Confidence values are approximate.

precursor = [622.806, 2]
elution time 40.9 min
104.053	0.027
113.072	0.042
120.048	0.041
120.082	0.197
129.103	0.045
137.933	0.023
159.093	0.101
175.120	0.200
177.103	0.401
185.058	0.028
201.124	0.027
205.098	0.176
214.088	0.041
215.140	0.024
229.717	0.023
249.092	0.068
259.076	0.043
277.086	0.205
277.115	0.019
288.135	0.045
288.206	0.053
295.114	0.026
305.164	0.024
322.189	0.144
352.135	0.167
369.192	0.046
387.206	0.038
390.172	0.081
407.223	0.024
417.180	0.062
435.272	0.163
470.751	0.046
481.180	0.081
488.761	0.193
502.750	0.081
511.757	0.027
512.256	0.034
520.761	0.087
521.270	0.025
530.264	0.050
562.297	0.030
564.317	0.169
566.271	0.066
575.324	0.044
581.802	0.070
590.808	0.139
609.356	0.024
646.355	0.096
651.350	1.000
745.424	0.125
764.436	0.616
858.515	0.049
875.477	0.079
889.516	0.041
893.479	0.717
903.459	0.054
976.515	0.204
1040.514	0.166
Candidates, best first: {"GFM(+15.99)ELSELFR": "99%"}
Mods: oxidation on M3
Formula: C56H85N13O17S
Calculated monoisotopic mass: 1243.5907 Da
Share of listed intensity explained: 80%
Backbone bonds with an ion: 8 of 9
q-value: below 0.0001
Order not fixed by the main ion series: G1-F2
Annotation: 104.05: imm. M | 120.08: imm. F | 175.12: y1 | 177.10: a2 | 201.12: int. LS | 205.10: b2 | 249.09: int. M(+15.99)E-CO | 259.08: int. M(+15.99)E-H2O | 277.09: int. M(+15.99)E | 288.14: b3-CH4SO | 295.11: int. FM(+15.99) | 305.16: y2-NH3 | 322.19: y2 | 352.14: b3 | 390.17: int. M(+15.99)EL | 417.18: b4-CH4SO | 435.27: y3 | 481.18: b4 | 488.76: y8-CH4SO(2+) | 511.76: y8-H2O(2+) | 512.26: y8-H2O(2+) M+1 | 520.76: y8(2+) | 530.26: b5-CH4SO | 564.32: y4 | 590.81: prec-CH4SO(2+) | 651.35: y5 | 764.44: y6 | 893.48: y7 | 976.52: y8-CH4SO | 1040.51: y8

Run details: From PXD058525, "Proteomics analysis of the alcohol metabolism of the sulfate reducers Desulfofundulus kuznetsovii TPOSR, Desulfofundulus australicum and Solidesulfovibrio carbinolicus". Experimental condition: material: cells; genotype: wild type; treatment: electron donor: methanol; dose: 20 mM; medium: sulfate basal medium with cobalt and vitamin B12; time: mid-exponential phase. Digested with trypsin. Which instrument and fragmentation? Orbitrap Exploris 480 and HCD.